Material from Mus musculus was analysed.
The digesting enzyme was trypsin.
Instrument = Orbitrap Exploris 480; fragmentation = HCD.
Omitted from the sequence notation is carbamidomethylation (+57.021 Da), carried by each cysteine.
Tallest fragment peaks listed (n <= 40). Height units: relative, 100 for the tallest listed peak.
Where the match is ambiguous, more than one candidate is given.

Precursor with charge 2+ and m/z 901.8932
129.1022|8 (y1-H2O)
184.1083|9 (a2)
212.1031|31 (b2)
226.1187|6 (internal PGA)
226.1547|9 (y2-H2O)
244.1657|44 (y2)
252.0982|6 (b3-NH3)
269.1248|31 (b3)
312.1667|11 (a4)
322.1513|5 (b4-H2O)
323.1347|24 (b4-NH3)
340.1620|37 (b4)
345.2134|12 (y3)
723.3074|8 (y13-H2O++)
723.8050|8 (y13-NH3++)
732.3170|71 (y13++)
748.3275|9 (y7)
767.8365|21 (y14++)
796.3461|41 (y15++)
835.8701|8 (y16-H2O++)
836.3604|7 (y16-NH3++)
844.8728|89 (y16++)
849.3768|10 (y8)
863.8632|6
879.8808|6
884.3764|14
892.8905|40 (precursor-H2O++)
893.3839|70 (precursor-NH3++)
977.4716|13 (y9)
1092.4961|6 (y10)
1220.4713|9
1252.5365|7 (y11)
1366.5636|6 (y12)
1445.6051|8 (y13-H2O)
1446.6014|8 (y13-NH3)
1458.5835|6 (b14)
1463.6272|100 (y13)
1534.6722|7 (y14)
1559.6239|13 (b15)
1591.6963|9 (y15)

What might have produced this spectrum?
  NPGAPNCDKTGCGETPK (0.99)

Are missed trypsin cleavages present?
Count: 1. Location: after K9.